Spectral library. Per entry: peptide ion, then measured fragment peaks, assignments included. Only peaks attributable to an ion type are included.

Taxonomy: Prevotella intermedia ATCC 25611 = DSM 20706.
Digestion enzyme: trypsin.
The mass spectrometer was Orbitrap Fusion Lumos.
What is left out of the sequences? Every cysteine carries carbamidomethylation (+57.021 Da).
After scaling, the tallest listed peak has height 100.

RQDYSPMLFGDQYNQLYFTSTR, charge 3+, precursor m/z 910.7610
• 120.080 = 40 "imm(F)"
• 136.075 = 24 "imm(Y)"
• 173.055 = 5 "int. GD"
• 175.118 = 15 "y1+"
• 205.096 = 7 "int. FG"
• 229.100 = 6 "int. PM"
• 243.108 = 7 "int. NQ"
• 244.093 = 7 "int. QD"
• 276.167 = 15 "y2+"
• 301.114 = 12 "int. GDQ"
• 320.124 = 14 "int. FGD"
• 342.184 = 8 "int. PML"
• 363.198 = 24 "y3+"
• 374.174 = 7 "b6++"
• 400.193 = 22 "b3+"
• 406.172 = 7 "int. QYN"
• 448.182 = 12 "int. FGDQ"
• 464.246 = 36 "y4+"
• 496.236 = 5 "b8++"
• 563.255 = 13 "b4+"
• 611.314 = 73 "y5+"
• 622.295 = 7 "a5+"
• 632.278 = 21 "b5-H2O+"
• 650.289 = 57 "b5+"
• 774.378 = 100 "y6+"
• 850.385 = 24 "a7+"
• 878.382 = 95 "b7+"
• 887.461 = 55 "y7+"
• 963.471 = 28 "a8+"
• 991.465 = 92 "b8+"
• 998.494 = 7 "y8-NH3+"
• 1015.519 = 33 "y8+"
• 1110.537 = 16 "a9+"
• 1112.542 = 13 "y9-NH3+"
• 1129.561 = 69 "y9+"
• 1138.533 = 42 "b9+"
• 1195.555 = 18 "b10+"
• 1275.597 = 11 "y10-NH3+"
• 1292.624 = 39 "y10+"
• 1310.583 = 40 "b11+"
• 1403.662 = 14 "y11-NH3+"
• 1420.673 = 14 "y11+"
• 1438.645 = 15 "b12+"
• 1574.733 = 7 "y13-H2O+"
• 1575.702 = 8 "y13-NH3+"
• 1592.733 = 20 "y13+"
• 1739.788 = 14 "y14+"
Estimated probability: 99%

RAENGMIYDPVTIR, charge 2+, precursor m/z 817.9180
• 136.075 = 2 "imm(Y)"
• 157.108 = 1 "y1-H2O+"
• 158.092 = 1 "y1-NH3+"
• 175.118 = 9 "y1+"
• 187.144 = 1 "int. TI-CO"
• 211.119 = 1 "b2-NH3+"
• 215.138 = 2 "int. TI"
• 271.176 = 2 "y2-NH3+"
• 280.165 = 1 "int. PVT-H2O"
• 288.203 = 1 "y2+"
• 298.175 = 3 "int. PVT"
• 357.187 = 3 "b3+"
• 372.223 = 2 "y3-NH3+"
• 567.360 = 2 "y5-H2O+"
• 568.347 = 2 "y5-NH3+"
• 574.265 = 1 "b10++"
• 585.371 = 100 "y5+"
• 659.290 = 2 "b6+"
• 744.381 = 1 "a7+"
• 772.375 = 2 "b7+"
• 808.918 = 2 "precursor-H2O++"
• 809.405 = 16 "precursor-NH3++"
• 863.467 = 1 "y7+"
• 907.443 = 2 "a8+"
• 935.439 = 3 "b8+"
• 976.540 = 1 "y8+"
• 1032.462 = 1 "b9-H2O+"
• 1033.439 = 13 "b9-NH3+"
• 1050.465 = 91 "b9+"
• 1164.600 = 1 "y10+"
• 1218.591 = 2 "a11+"
• 1246.580 = 2 "b11+"
• 1278.647 = 3 "y11+"
• 1329.624 = 1 "b12-H2O+"
• 1432.716 = 2 "a13+"
• 1460.712 = 1 "b13+"
• 1478.724 = 2 "y13+"
Estimated probability: 99%

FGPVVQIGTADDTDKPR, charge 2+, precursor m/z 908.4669
• 120.080 = 10 "imm(F)"
• 254.148 = 11 "int. GPV"
• 302.150 = 15 "b3+"
• 373.224 = 24 "a4+"
• 400.267 = 32 "y3+"
• 401.218 = 21 "b4+"
• 424.255 = 11 "int. PVVQ"
• 472.293 = 18 "a5+"
• 500.285 = 20 "b5+"
• 616.344 = 13 "y5+"
• 1018.479 = 11 "y9+"
• 1075.502 = 100 "y10+"
• 1188.582 = 67 "y11+"
• 1299.615 = 26 "y12-NH3+"
• 1316.639 = 42 "y12+"
• 1415.707 = 33 "y13+"
Estimated probability: 99%

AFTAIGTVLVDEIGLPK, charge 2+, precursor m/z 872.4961
• 120.080 = 12 "imm(F)"
• 129.102 = 8 "y1-H2O+"
• 147.113 = 8 "y1+"
• 191.118 = 15 "a2+"
• 219.113 = 31 "b2+"
• 226.154 = 11 "y2-H2O+"
• 244.165 = 46 "y2+"
• 302.150 = 59 "b3-H2O+"
• 320.160 = 35 "b3+"
• 373.186 = 67 "b4-H2O+"
• 391.198 = 27 "b4+"
• 414.271 = 28 "y4+"
• 486.271 = 10 "b5-H2O+"
• 527.353 = 12 "y5+"
• 656.395 = 16 "y6+"
• 743.407 = 15 "b8-H2O+"
• 771.427 = 20 "y7+"
• 870.491 = 19 "y8+"
• 983.575 = 37 "y9+"
• 1082.643 = 20 "y10+"
• 1183.693 = 24 "y11+"
• 1240.712 = 100 "y12+"
• 1353.795 = 17 "y13+"
Estimated probability: 99%